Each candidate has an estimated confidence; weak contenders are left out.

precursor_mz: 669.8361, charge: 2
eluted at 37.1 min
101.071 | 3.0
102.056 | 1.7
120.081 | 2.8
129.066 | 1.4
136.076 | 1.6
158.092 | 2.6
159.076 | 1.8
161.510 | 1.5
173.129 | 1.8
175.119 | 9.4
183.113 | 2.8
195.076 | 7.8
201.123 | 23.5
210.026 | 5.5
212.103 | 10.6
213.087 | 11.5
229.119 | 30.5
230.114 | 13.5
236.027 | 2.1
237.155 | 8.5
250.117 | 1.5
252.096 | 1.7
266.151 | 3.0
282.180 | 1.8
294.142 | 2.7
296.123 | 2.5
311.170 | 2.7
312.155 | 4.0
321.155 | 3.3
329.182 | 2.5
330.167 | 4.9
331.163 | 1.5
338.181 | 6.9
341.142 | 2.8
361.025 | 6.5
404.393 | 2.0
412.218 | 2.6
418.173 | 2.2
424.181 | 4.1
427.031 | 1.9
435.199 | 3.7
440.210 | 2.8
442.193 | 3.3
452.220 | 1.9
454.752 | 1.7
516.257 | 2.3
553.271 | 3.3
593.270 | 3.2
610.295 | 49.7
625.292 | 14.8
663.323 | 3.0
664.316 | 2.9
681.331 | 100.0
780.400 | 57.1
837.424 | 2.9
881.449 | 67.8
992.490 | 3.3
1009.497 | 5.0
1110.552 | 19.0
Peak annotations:
mz,ion
681.331,y6
881.449,y8
780.400,y7
610.295,y5
229.119,b2
201.123,a2
1110.552,y10
230.114,int. TQ
212.103,int. TQ-H2O
175.119,y1
338.181,y2
1009.497,y9
330.167,b3
312.155,b3-H2O
435.199,y3-NH3
992.490,y9-NH3
321.155,y2-NH3
553.271,y4
593.270,y5-NH3
101.071,imm Q
663.323,y6-H2O
440.210,b4-H2O
311.170,int. QTV-H2O
158.092,y1-NH3
329.182,int. QTV
452.220,y3
159.076,int. GT
102.056,imm E
136.076,imm Y
331.163,int. TQT
129.066,int. AG
Call: VETQTVAGTNYR
ID confidence: confident
Modified residues: none | Chemical formula: C56H91N17O21 | Monoisotopic mass: 1337.6575 Da | Error: +0.1 ppm | Cleavages seen: 10 of 11 | Species: Ixodes scapularis | Measured neutral mass: 1337.658 Da | Order not shown by the fragments: V1-E2

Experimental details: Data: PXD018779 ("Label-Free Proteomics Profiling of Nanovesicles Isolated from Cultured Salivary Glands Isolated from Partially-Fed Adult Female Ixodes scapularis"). Origin (species): Ixodes scapularis. The sample: material: salivary gland extracellular vesicles; time: partially fed adult female, 24 hours ex vivo culture; medium: L15C300 vesicle-free medium; extract: sucrose gradient vesicle fraction. The peptides come from proteins digested with trypsin. The spectra were recorded on Q Exactive HF.